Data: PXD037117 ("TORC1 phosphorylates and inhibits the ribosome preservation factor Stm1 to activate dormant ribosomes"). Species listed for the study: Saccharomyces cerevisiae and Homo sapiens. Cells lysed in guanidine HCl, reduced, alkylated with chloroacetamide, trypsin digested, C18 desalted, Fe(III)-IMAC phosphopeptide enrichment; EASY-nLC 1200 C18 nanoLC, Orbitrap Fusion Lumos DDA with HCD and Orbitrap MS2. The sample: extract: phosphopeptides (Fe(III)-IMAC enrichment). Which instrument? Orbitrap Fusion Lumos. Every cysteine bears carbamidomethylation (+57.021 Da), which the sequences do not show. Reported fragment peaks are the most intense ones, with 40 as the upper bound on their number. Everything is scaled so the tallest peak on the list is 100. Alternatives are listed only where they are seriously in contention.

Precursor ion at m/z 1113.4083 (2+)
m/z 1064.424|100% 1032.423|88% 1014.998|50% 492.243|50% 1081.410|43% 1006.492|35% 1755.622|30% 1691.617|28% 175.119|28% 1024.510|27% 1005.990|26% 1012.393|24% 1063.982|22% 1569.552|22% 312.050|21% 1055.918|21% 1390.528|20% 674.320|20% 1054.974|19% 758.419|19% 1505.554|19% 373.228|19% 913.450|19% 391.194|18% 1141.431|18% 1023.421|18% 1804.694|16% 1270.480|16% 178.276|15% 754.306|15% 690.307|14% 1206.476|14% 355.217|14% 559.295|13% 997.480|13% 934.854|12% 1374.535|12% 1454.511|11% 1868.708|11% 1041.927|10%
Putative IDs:
1) KMLGEDS[Phospho]DEEEEM[Oxidation]DTSER	0.99
Chemical formula: C82H133N22O44PS2; Theoretical neutral mass: 2224.8025 Da; Cleavages seen: 10 of 17
Peak annotations:
m/z 1064.424|100%(parent-H3PO4^2) 1032.423|88%(?) 1014.998|50%(?) 492.243|50%(y4) 1081.410|43%(parent-CH4SO^2) 1006.492|35%(?) 1755.622|30%(y15-H3PO4) 1691.617|28%(?) 175.119|28%(y1) 1024.510|27%(?) 1005.990|26%(?) 1012.393|24%(y8) 1063.982|22%(?) 1569.552|22%(y13-H3PO4) 312.050|21%(?) 1055.918|21%(?) 1390.528|20%(?) 674.320|20%(b6) 1054.974|19%(?) 758.419|19%(?) 1505.554|19%(?) 373.228|19%(b3) 913.450|19%(?) 391.194|18%(y3) 1141.431|18%(y9) 1023.421|18%(?) 1804.694|16%(?) 1270.480|16%(y10) 178.276|15%(?) 754.306|15%(y6) 690.307|14%(y6-CH4SO) 1206.476|14%(y10-CH4SO) 355.217|14%(b3-H2O) 559.295|13%(b5) 997.480|13%(?) 934.854|12%(y16-H3PO4^2) 1374.535|12%(b12-H3PO4) 1454.511|11%(b12-H2O) 1868.708|11%(y16-H3PO4) 1041.927|10%(?)